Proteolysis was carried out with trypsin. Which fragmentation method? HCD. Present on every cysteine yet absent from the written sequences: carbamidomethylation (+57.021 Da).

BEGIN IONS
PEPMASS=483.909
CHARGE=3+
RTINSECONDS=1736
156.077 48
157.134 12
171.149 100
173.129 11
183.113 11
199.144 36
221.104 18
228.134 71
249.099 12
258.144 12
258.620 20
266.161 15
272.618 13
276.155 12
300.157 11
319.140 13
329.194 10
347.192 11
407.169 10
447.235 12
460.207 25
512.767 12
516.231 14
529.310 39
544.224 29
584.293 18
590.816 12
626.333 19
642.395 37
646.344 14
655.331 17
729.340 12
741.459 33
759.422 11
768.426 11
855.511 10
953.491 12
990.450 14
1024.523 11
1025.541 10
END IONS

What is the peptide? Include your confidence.
[-17.0265]-QHSAHFLDAIAEK
Chance of being right: 99%
Not ruled out: none

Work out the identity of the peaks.
* 276.155 = y_2
* 347.192 = y_3
* 266.161 = y_5^2
* 646.344 = y_6
* 759.422 = y_7
* 249.099 = b_2
* 407.169 = b_4
* 544.224 = b_5
* 272.618 = b_5^2
* 460.207 = b_8^2
* 990.450 = b_9
* 258.144 = y_2-H2O
* 1025.541 = y_9-H2O
* 221.104 = a_2
* 516.231 = a_5
* 300.157 = int. LDA
Probably co-isolated: VVAGVANALAHKYH, charge 3, m/z 483.94; its peaks: y_1 156.077, b_2 199.144, y_2 319.140, y_3 447.235, y_4 584.293, y_5 655.331, y_8 953.491